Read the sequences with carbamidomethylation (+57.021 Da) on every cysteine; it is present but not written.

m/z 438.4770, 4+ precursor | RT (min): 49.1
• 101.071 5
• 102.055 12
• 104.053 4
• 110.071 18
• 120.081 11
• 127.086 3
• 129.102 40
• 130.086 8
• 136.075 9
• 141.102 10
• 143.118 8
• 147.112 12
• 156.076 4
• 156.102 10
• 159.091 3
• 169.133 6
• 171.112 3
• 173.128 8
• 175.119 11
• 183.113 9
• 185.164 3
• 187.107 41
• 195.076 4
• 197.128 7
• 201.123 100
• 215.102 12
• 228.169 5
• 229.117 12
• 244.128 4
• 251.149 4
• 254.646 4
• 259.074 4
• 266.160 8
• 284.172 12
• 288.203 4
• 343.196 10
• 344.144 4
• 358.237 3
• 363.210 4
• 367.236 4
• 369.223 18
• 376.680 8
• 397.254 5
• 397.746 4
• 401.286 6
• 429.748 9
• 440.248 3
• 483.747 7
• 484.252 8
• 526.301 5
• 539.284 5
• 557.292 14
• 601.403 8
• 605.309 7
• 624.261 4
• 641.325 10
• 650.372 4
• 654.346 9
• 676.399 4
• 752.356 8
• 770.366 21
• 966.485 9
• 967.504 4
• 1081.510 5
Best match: DIDVVKDPVEDELHK
Confidence in the match: 0.99
Molecular formula: C76H123N19O28; Monoisotopic mass: 1749.8785 Da; Error: +0.2 ppm; Observed mass: 1749.879 Da; Stretches of unproven order: D1-I2, P8-V9
Ion assignments: 147.11: y1 +K, 284.17: y2 +H, 397.25: y3 +L, 526.30: y4 +E, 641.33: y5 +D, 770.37: y6 +E, 966.49: y8 +PV, 483.75: y8^2+, 1081.51: y9 +D, 605.31: y10^2+ +K, 229.12: b2 +DI, 344.14: b3 +D, 129.10: y1-H2O, 130.09: y1-NH3, 266.16: y2-H2O, 254.65: y4-H2O^2+, 752.36: y6-H2O, 376.68: y6-H2O^2+, 201.12: a2, 169.13: int PV-CO, 187.11: int DV-CO, 197.13: int PV, 215.10: int DV, 228.17: int VK, 244.13: int KD, 251.15: int LH, 343.20: int VKD, 440.25: int VKDP, 102.06: immonium E, 110.07: immonium H, 484.25: y8^2+ isotope

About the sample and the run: organism=Homo sapiens. Recorded for this sample: material: ejaculated spermatozoa. Digestion: trypsin. Fragmentation = HCD.